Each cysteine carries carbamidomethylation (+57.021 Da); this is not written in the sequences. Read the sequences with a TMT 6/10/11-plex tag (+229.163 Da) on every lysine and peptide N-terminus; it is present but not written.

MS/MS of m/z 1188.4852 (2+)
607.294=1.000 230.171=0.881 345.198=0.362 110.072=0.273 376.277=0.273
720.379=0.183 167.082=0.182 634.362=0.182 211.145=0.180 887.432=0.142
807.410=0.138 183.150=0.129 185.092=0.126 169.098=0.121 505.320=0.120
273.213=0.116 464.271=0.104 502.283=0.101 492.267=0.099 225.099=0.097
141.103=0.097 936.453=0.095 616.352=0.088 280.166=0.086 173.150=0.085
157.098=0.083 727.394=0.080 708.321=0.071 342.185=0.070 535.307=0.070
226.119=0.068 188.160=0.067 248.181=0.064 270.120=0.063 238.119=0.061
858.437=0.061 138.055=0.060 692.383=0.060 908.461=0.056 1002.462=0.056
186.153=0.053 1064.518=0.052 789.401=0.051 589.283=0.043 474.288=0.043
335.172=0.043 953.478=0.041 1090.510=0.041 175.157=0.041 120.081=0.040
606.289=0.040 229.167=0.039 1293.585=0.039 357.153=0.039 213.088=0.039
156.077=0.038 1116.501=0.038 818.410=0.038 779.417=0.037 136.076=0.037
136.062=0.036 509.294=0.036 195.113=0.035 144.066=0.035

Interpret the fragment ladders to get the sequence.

At charge 2+, a precursor m/z of 1188.4852 gives a neutral mass of 2374.956 Da.

Reading from the C-terminal end, the y series starts at water plus a proton (19.018):
y1 376.277: +357.259 = K(+229.16)
y2 505.320: +129.043 = E
y3 634.362: +129.042 = E
Beyond the last y ion, up to the whole peptide (MH+): 1741.60 = a gap of unknown composition

From a start of one proton (1.007), the b ions read from the N-terminal end:
b1 345.198: +344.191 = D with the terminal +229.16
b2 492.267: +147.069 = F
b3 607.294: +115.027 = D
b4 720.379: +113.085 = L/I
b5 807.410: +87.031 = S
b6 936.453: +129.043 = E
b7 1064.518: +128.065 = Q
b9 1293.585: +229.067 = perhaps D + N (order unknown)

Joining the ladders at b 1293.585 and y 634.362: 449.02 = a gap of unknown composition

That gives DFDLSEQ[229.067][449.02]EEK; these steps do not settle the rest. I and L are not distinguished.

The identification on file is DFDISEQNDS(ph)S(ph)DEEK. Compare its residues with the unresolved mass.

The gap of 229.067 is ND, calculated 229.070.
The gap of 449.02 is S(ph)S(ph)D, calculated 449.024.
The whole peptide comes to 2374.950 Da, against 2374.956 measured.

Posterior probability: 99%
Matched peaks: {"imm(F)": 120.081, "whole tag": 230.171, "b1": 345.198, "y1": 376.277, "a2": 464.271, "b2": 492.267, "y2": 505.320, "b3-H2O": 589.283, "b3": 607.294, "y3-H2O": 616.352, "y3": 634.362, "a4": 692.383, "b4": 720.379, "a5": 779.417, "b5-H2O": 789.401, "b5": 807.410, "y5-H3PO4": 818.410, "a6": 908.461, "b6": 936.453, "b7": 1064.518, "b9": 1293.585}